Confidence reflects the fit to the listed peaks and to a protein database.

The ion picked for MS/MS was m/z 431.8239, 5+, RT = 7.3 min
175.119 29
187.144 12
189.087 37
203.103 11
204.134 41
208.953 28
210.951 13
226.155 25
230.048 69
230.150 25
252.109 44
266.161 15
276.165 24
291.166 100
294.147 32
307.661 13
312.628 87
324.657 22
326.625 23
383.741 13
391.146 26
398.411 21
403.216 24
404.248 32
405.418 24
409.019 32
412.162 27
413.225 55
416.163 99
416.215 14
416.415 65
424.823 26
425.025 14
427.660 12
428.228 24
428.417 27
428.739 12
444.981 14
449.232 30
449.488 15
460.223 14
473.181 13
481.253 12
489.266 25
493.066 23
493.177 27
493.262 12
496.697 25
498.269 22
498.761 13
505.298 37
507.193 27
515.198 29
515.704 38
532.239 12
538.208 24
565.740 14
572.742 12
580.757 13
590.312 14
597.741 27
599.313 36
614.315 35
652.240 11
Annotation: 204.134 is y2; 291.166 is y3; 404.248 is y4; 505.298 is y5; 599.313 is y12^2; 498.269 is y10-H2O^2; 498.761 is y10-NH3^2; 590.312 is y12-H2O^2; 189.087 is a2; 428.228 is prec-H2O^5; 428.417 is prec-NH3^5; 614.315 is internal PNHHK
Hits:
1. DTKPNHHKPSSAVNHTISGK | probable
Modified residues: none
Precursor error: -4.6 ppm
Intensity explained: 24%
From protein: Protein Jumonji (JARID2, Q92833)
Location: 359-378
Taxon: Homo sapiens

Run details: Sampled organism(s): Homo sapiens. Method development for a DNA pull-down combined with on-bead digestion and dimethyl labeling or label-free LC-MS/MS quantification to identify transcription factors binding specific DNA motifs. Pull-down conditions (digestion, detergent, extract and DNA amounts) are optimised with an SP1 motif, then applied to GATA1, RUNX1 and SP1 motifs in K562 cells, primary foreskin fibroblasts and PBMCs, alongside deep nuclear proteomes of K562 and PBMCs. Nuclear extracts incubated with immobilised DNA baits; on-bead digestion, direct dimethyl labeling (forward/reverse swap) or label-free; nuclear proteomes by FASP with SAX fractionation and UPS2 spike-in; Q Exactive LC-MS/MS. Experimental condition: method: label-free. Protein digestion was performed with trypsin. Tandem mass spectra were obtained by HCD.